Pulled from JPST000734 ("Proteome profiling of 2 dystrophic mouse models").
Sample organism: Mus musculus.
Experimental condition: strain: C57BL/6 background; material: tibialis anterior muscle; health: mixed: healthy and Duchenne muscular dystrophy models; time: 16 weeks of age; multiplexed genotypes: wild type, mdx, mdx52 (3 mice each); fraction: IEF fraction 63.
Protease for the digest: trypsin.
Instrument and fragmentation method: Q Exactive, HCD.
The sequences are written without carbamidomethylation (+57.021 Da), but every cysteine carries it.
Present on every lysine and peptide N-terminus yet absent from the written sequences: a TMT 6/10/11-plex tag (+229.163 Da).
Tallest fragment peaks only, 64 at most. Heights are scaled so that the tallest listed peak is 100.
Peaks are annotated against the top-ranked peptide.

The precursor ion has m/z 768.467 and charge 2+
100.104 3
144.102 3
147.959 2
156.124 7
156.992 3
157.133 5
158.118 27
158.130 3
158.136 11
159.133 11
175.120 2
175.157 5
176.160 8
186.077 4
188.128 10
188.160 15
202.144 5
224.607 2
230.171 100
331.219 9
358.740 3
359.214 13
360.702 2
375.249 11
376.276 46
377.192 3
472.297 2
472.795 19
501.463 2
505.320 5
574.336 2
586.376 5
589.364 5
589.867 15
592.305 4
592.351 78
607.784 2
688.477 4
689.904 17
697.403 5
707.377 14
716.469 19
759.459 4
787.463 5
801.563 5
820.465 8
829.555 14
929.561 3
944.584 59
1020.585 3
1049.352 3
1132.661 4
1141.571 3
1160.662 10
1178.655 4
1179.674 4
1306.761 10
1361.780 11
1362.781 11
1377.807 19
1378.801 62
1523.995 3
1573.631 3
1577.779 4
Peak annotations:
y1 +K	376.28
y2 +E	505.32
y3 +S	592.35
y4 +D	707.38
y5 +I	820.47
y6 2+ +K	589.36
b1 +E	359.21
b2 +K	716.47
b3 +I	829.56
b4 +D	944.58
b4 2+	472.80
b6 +SE	1160.66
y3-H2O	574.34
a1	331.22
a2	688.48
a3	801.56
a6	1132.66
p-H2O 2+	759.46
internal KID	586.38
cleaved tag	230.17
ID: EKIDSEK - 99%
Calculated monoisotopic mass: 1534.9175 Da; Bonds covered: 6 of 6; Source protein: Nucleoprotein TPR (Tpr, F6ZDS4); Observed mass: 1534.919 Da; Order taken from the database: none